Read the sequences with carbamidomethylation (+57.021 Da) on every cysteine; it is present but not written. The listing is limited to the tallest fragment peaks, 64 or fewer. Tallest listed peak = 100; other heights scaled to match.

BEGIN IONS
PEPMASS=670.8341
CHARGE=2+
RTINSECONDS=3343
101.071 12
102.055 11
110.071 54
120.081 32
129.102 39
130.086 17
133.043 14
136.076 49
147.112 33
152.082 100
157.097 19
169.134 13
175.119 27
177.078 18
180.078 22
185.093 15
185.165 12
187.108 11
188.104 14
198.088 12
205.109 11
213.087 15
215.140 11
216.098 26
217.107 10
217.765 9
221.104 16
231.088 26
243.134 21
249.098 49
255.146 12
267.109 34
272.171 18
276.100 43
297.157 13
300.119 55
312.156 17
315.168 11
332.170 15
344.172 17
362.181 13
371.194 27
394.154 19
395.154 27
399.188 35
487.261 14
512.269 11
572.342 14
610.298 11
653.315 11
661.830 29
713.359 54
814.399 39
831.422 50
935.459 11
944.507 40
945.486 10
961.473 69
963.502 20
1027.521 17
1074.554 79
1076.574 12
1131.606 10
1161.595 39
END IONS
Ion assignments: 102.055: imm E; 110.071: imm H; 120.081: imm F; 152.082: a1; 175.119: y1; 180.078: b1; 188.104: internal-TN-CO; 198.088: internal-TN-H2O; 216.098: internal-TN; 249.098: b2-H2O; 255.146: y2-NH3; 267.109: b2; 272.171: y2; 362.181: b3-H2O; 399.188: y7-NH3 2+; 487.261: y4; 610.298: b5-H2O; 661.830: precursor-H2O 2+; 713.359: y6; 814.399: y7; 961.473: y8; 1074.554: y9; 1161.595: y10
Peptide candidates:
* (+42.01)-HSIFTPETNPR 0.90
Modifications: acetylation on the N-terminus
Formula: C59H89N17O19
Theoretical neutral mass: 1339.6521 Da
Intensity explained: 49%
Bond coverage: 8 of 10
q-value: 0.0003
Protein's organism: Homo sapiens
Observed mass: 1339.654 Da
Order taken from the database: P6-E7, T8-N9

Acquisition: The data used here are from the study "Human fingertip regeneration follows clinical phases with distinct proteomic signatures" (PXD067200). The sample analysed here came from Homo sapiens. Recorded for this sample: material: wound fluid; clinical group: fingertip amputation wound; treatment: silicone finger cap. Protease for the digest: trypsin. The instrument in this experiment was Q Exactive HF.